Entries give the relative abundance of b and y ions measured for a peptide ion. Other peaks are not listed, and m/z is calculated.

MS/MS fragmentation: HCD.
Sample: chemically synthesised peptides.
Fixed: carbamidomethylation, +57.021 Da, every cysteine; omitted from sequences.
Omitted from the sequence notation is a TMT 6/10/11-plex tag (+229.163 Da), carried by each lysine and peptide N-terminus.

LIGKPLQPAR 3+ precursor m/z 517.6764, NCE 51
175.119 (Intensität 97) = y1
246.156 (Intensität 7) = y2
343.209 (Intensität 39) = y3
343.254 (Intensität 83) = b1
435.812 (Intensität 100) = b4++
456.338 (Intensität 34) = b2
471.267 (Intensität 12) = y4
484.339 (Intensität 9) = b5++
513.360 (Intensität 30) = b3
540.881 (Intensität 12) = b6++
584.352 (Intensität 6) = y5
604.887 (Intensität 4) = y9++
681.404 (Intensität 58) = y6
1095.684 (Intensität 4) = y8

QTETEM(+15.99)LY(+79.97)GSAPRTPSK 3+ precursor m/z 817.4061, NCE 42
280.684 (Intensität 5) = y3++
358.229 (Intensität 81) = b1
376.276 (Intensität 41) = y1
457.785 (Intensität 46) = y6++
459.276 (Intensität 31) = b2
463.308 (Intensität 25) = y2
493.303 (Intensität 24) = y7++
536.819 (Intensität 9) = y8++
560.361 (Intensität 100) = y3
565.330 (Intensität 16) = y9++
588.319 (Intensität 49) = b3
661.408 (Intensität 39) = y4
686.845 (Intensität 4) = y10++
689.367 (Intensität 26) = b4
743.387 (Intensität 13) = y11++
818.409 (Intensität 48) = b5
914.562 (Intensität 12) = y6
965.445 (Intensität 7) = b6
1129.653 (Intensität 9) = y9
1372.682 (Intensität 4) = y10

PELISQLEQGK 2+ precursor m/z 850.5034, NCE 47
327.223 (Intensität 2) = b1
376.276 (Intensität 12) = y1
433.297 (Intensität 19) = y2
456.266 (Intensität 100) = b2
561.356 (Intensität 11) = y3
569.350 (Intensität 48) = b3
682.434 (Intensität 17) = b4
690.398 (Intensität 6) = y4
769.466 (Intensität 9) = b5
803.482 (Intensität 4) = y5
897.524 (Intensität 7) = b6
1010.608 (Intensität 2) = b7
1018.573 (Intensität 3) = y7
1139.651 (Intensität 1) = b8

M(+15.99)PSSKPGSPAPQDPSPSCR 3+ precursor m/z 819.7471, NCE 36
175.119 (Intensität 4) = y1
377.206 (Intensität 8) = b1
503.294 (Intensität 3) = b5++
519.234 (Intensität 4) = y4
522.232 (Intensität 2) = y9++
606.266 (Intensität 1) = y5
623.847 (Intensität 4) = b8++
703.319 (Intensität 100) = y6
707.892 (Intensität 5) = b10++
818.346 (Intensität 2) = y7
877.961 (Intensität 13) = b13++
948.975 (Intensität 1) = y16++
1041.018 (Intensität 10) = y18++
1043.458 (Intensität 9) = y9
1114.495 (Intensität 2) = y10
1211.547 (Intensität 8) = y11
1452.654 (Intensität 5) = y14

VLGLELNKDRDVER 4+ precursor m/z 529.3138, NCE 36
175.119 (Intensität 69) = y1
304.162 (Intensität 3) = y2
329.239 (Intensität 27) = b1
337.683 (Intensität 60) = y5++
382.886 (Intensität 2) = y7+++
395.196 (Intensität 3) = y6++
403.230 (Intensität 33) = y3
442.323 (Intensität 16) = b2
458.595 (Intensität 100) = y9+++
499.344 (Intensität 60) = b3
501.609 (Intensität 7) = y10+++
518.257 (Intensität 17) = y4
532.999 (Intensität 8) = b10+++
558.311 (Intensität 7) = y12+++
571.342 (Intensität 47) = b11+++
596.006 (Intensität 47) = y13+++
604.365 (Intensität 10) = b12+++
612.428 (Intensität 46) = b4
647.379 (Intensität 99) = b13+++
687.389 (Intensität 3) = y9++
720.945 (Intensität 42) = b9++
741.471 (Intensität 62) = b5
751.910 (Intensität 9) = y10++
836.963 (Intensität 17) = y12++
893.505 (Intensität 31) = y13++

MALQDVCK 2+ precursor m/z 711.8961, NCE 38
361.211 (Intensität 89) = b1
376.276 (Intensität 46) = y1
432.248 (Intensität 97) = b2
536.306 (Intensität 60) = y2
545.332 (Intensität 50) = b3
635.375 (Intensität 77) = y3
673.390 (Intensität 29) = b4
750.402 (Intensität 40) = y4
788.417 (Intensität 100) = b5
878.460 (Intensität 33) = y5
887.486 (Intensität 19) = b6
991.544 (Intensität 21) = y6
1047.516 (Intensität 9) = b7
1062.582 (Intensität 30) = y7

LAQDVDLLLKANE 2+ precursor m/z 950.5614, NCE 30
343.254 (Intensität 81) = b1
414.291 (Intensität 52) = b2
542.350 (Intensität 34) = b3
657.377 (Intensität 88) = b4
690.398 (Intensität 53) = y4
756.445 (Intensität 25) = b5
784.495 (Intensität 100) = b10++
803.482 (Intensität 34) = y5
820.013 (Intensität 38) = b11++
871.472 (Intensität 64) = b6
877.035 (Intensität 47) = b12++
916.567 (Intensität 20) = y6
984.556 (Intensität 20) = b7
1029.651 (Intensität 36) = y7
1097.640 (Intensität 24) = b8
1144.677 (Intensität 17) = y8
1210.724 (Intensität 14) = b9
1243.746 (Intensität 21) = y9
1358.773 (Intensität 16) = y10

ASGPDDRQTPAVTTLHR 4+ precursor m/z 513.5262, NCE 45
156.593 (Intensität 9) = y2++
175.119 (Intensität 100) = y1
213.135 (Intensität 3) = y3++
263.658 (Intensität 6) = y4++
301.207 (Intensität 36) = b1
312.178 (Intensität 56) = y2
314.182 (Intensität 6) = y5++
388.239 (Intensität 27) = b2
425.262 (Intensität 60) = y3
445.261 (Intensität 83) = b3
464.738 (Intensität 57) = b7++
526.310 (Intensität 78) = y4
528.767 (Intensität 42) = b8++
579.291 (Intensität 65) = b9++
627.357 (Intensität 99) = y5
627.817 (Intensität 24) = b10++
657.341 (Intensität 71) = b5
663.336 (Intensität 46) = b11++
712.870 (Intensität 6) = b12++
726.426 (Intensität 18) = y6
772.367 (Intensität 31) = b6
797.463 (Intensität 8) = y7

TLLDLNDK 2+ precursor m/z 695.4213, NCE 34
331.218 (Intensität 37) = b1
376.276 (Intensität 100) = y1
444.302 (Intensität 40) = b2
491.303 (Intensität 12) = y2
557.386 (Intensität 29) = b3
605.346 (Intensität 19) = y3
672.413 (Intensität 89) = b4
718.430 (Intensität 62) = y4
785.497 (Intensität 14) = b5
833.457 (Intensität 26) = y5
899.540 (Intensität 7) = b6
946.541 (Intensität 20) = y6
1014.567 (Intensität 39) = b7
1059.625 (Intensität 16) = y7

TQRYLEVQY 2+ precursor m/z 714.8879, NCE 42
182.081 (Intensität 22) = y1
310.140 (Intensität 4) = y2
331.218 (Intensität 18) = b1
389.724 (Intensität 11) = b4++
446.266 (Intensität 16) = b5++
459.276 (Intensität 19) = b2
510.787 (Intensität 100) = b6++
560.322 (Intensität 10) = b7++
615.378 (Intensität 10) = b3
624.351 (Intensität 10) = b8++
778.441 (Intensität 5) = b4
891.525 (Intensität 9) = b5
970.499 (Intensität 4) = y7
1020.568 (Intensität 56) = b6
1098.558 (Intensität 4) = y8
1119.636 (Intensität 6) = b7

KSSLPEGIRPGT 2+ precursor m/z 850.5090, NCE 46
274.140 (Intensität 84) = y3
430.241 (Intensität 19) = y4
543.325 (Intensität 10) = y5
550.839 (Intensität 47) = b6++
579.350 (Intensität 62) = b7++
587.428 (Intensität 82) = b1
600.346 (Intensität 97) = y6
635.892 (Intensität 8) = b8++
674.460 (Intensität 48) = b2
761.492 (Intensität 100) = b3
826.442 (Intensität 44) = y8
874.576 (Intensität 72) = b4
939.526 (Intensität 10) = y9
1026.558 (Intensität 14) = y10
1100.672 (Intensität 33) = b6
1113.590 (Intensität 32) = y11
1157.693 (Intensität 25) = b7
1270.777 (Intensität 12) = b8
1426.878 (Intensität 9) = b9

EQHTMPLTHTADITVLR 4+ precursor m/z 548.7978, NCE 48
175.119 (Intensität 37) = y1
288.203 (Intensität 10) = y2
312.669 (Intensität 35) = b3++
359.213 (Intensität 57) = b1
363.193 (Intensität 45) = b4++
387.271 (Intensität 10) = y3
428.713 (Intensität 6) = b5++
477.239 (Intensität 4) = b6++
487.271 (Intensität 100) = b2
488.319 (Intensität 10) = y4
513.291 (Intensität 2) = y9++
533.781 (Intensität 2) = b7++
601.403 (Intensität 41) = y5
624.330 (Intensität 20) = b3
716.430 (Intensität 16) = y6
725.378 (Intensität 10) = b4
787.467 (Intensität 18) = y7
856.418 (Intensität 10) = b5
888.515 (Intensität 16) = y8
1025.574 (Intensität 4) = y9
1126.621 (Intensität 2) = y10

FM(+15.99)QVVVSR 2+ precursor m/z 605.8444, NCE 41
175.119 (Intensität 95) = y1
262.151 (Intensität 13) = y2
361.219 (Intensität 12) = y3
377.239 (Intensität 36) = b1
524.274 (Intensität 9) = b2
559.356 (Intensität 13) = y5
652.333 (Intensität 20) = b3
687.415 (Intensität 100) = y6
751.401 (Intensität 17) = b4
850.469 (Intensität 7) = b5

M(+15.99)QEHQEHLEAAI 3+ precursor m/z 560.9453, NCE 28
132.102 (Intensität 49) = y1
203.139 (Intensität 31) = y2
274.176 (Intensität 6) = y3
386.186 (Intensität 9) = b4++
450.216 (Intensität 6) = b5++
514.737 (Intensität 11) = b6++
583.267 (Intensität 97) = b7++
634.307 (Intensität 3) = b3
639.809 (Intensität 31) = b8++
704.330 (Intensität 77) = b9++
739.848 (Intensität 100) = b10++
771.366 (Intensität 3) = b4
775.367 (Intensität 71) = b11++
1028.467 (Intensität 3) = b6